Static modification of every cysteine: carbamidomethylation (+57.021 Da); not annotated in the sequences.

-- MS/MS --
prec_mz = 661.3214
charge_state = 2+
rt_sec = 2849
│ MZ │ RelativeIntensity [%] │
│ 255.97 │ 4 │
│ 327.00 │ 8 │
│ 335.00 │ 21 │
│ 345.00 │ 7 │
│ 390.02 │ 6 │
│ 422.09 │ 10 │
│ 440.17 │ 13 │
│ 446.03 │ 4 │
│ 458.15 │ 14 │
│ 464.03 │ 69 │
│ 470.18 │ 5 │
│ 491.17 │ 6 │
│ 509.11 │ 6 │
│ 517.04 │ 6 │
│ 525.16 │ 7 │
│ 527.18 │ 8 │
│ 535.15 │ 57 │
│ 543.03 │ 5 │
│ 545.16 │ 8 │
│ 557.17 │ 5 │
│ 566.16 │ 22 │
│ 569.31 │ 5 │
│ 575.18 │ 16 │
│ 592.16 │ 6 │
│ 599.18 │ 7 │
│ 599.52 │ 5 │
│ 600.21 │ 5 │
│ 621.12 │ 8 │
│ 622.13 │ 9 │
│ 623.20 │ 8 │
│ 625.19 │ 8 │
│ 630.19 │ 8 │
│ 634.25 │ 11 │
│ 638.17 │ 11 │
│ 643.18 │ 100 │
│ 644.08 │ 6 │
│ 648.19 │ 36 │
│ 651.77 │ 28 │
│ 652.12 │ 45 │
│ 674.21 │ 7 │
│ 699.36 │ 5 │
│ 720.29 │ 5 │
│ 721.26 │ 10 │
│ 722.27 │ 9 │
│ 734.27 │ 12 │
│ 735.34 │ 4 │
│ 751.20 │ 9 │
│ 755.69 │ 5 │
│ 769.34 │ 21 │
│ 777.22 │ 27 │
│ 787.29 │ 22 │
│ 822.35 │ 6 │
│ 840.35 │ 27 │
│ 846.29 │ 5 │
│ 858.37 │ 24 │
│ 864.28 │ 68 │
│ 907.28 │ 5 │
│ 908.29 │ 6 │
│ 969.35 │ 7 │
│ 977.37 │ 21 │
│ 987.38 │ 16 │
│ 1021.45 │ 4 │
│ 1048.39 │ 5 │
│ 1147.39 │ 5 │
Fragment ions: 255.97 (b3-H2O+); 327.00 (b4-H2O+); 335.00 (y2+); 345.00 (b4+); 440.17 (b5-H2O+); 446.03 (y3-H2O+); 458.15 (b5+); 464.03 (y3+); 527.18 (b6-H2O+); 535.15 (y4+); 545.16 (b6+); 566.16 (y10-H2O++); 575.18 (y10++); 630.19 (y5-H2O+); 648.19 (y5+); 652.12 (p-H2O++); 674.21 (b7+); 769.34 (b8-H2O+); 777.22 (y6+); 787.29 (b8+); 840.35 (b9-H2O+); 846.29 (y7-H2O+); 858.37 (b9+); 864.28 (y7+); 969.35 (b10-H2O+); 977.37 (y8+); 987.38 (b10+); 1048.39 (y9+); 1147.39 (b11+)
Candidate: ATTALSELAECR (99%)
Formula: C53H92N16O21S | Calculated mass: 1320.6344 Da | Precursor mass error: -4.6 ppm | Explained intensity: 63% | Backbone bonds with an ion: 10 of 11 | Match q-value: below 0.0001 | Neutral mass: 1320.628 Da | Order taken from the database: A1-T2

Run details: The origin of the sample is Rhizobium cf. leguminosarum. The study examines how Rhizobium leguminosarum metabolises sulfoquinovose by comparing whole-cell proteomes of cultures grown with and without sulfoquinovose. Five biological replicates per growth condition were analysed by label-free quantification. The sample: material: whole cell lysate; treatment: sulfoquinovose. The proteins underwent trypsin digestion. These are CID spectra acquired on LTQ Orbitrap Elite. Fragment masses are of low resolution, good to about 0.5 m/z.